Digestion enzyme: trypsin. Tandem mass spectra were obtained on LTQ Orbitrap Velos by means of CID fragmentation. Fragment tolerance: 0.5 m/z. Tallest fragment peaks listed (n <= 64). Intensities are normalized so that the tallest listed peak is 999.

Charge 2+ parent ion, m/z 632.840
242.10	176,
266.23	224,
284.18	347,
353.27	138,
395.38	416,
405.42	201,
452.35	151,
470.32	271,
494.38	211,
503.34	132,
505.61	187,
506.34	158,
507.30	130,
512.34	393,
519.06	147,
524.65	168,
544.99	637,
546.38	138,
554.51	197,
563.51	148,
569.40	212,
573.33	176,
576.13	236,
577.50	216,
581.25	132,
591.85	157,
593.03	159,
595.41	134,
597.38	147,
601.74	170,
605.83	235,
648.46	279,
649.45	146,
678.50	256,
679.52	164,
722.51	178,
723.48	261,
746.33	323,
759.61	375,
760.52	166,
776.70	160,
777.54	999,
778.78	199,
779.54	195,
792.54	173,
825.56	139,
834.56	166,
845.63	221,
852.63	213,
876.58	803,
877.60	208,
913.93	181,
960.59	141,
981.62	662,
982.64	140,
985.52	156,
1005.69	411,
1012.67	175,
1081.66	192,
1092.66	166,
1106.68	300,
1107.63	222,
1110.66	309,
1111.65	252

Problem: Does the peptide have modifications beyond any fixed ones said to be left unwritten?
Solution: Yes: a heavy SILAC label on K7 and a heavy SILAC label on K11.

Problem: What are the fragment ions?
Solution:
ion	m/z
y2	284.18
y4	512.34
y5	648.46
y6	777.54
y7	876.58
y8	1005.69
y8 2+	503.34
y9	1106.68
b8	852.63
b9	981.62
b10	1110.66
y2-H2O	266.23
b5-H2O	470.32
b8-H2O	834.56
b10-H2O	1092.66
y4-H2O or y8-H2O 2+	494.38
y5 13C	649.45
y7 13C	877.60
b9 13C	982.64
y9 13C	1107.63
b10 13C	1111.65

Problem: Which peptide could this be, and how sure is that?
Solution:
1. GTTEVEK(+8.01)VEEK(+8.01) (0.99)

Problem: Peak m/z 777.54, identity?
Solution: m/z 777.54 corresponds to y6, i.e. the last 6 residues (EKVEEK), charge 1+.

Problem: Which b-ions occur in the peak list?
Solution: b8, b9 and b10.